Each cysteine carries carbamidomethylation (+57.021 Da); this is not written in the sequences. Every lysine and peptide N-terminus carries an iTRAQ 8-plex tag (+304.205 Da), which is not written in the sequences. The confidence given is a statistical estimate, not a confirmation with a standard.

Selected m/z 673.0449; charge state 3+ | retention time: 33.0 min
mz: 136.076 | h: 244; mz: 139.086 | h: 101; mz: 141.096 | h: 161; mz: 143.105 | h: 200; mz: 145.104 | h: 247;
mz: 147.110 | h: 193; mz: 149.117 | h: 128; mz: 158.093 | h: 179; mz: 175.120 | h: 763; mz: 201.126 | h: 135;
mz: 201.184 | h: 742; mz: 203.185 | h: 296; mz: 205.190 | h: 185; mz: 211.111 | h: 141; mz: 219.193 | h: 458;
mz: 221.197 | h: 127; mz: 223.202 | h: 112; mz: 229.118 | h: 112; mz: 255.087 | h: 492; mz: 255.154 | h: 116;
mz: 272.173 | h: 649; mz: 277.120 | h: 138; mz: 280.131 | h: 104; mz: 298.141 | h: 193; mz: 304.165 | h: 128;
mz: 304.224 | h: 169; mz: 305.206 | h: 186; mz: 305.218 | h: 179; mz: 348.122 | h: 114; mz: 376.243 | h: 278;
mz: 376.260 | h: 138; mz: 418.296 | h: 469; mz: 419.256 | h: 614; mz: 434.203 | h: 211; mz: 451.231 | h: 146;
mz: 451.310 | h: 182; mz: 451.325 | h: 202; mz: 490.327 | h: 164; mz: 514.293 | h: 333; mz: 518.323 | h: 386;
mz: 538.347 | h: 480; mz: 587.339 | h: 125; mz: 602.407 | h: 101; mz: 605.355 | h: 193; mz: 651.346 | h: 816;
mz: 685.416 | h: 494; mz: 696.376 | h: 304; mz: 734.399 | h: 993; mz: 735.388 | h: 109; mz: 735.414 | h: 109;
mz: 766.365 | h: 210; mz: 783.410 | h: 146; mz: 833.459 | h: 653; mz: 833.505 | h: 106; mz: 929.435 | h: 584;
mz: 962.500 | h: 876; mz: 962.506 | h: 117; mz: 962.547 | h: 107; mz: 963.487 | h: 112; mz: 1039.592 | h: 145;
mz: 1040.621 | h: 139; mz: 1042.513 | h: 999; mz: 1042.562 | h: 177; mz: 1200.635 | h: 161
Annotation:
y2 +SK	538.347
y3 +F	685.416
b1 +N	419.256
b2 +V	518.323
b3 +S	605.355
b4 +E	734.399
b5 +V	833.459
b6 +E	962.506
b3-H2O	587.339
a2	490.327
Ranking:
1. NVSEVEVSALFSK (confidence 99%)
Modified residues: only the fixed ones
Chemical formula: C76[13C]14H149N21[15N]2O28
Monoisotopic mass: 2016.1353 Da
Share of listed intensity explained: 23%
Bonds covered: 8 of 12
Species: Arachis hypogaea
Measured neutral mass: 2016.113 Da
Residues the ladder does not order: V7-L10, S12-K13

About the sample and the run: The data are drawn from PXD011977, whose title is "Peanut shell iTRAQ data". The material is from Arachis hypogaea. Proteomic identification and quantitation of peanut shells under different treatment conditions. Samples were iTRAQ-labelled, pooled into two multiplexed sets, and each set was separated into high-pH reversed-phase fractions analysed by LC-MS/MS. Sample details: run type: fraction series; material: shell; extract: high-pH reversed-phase peptide fraction; itraq channels: mixed treatment conditions. Protein cleavage by trypsin. For these measurements the instrument was TripleTOF 5600.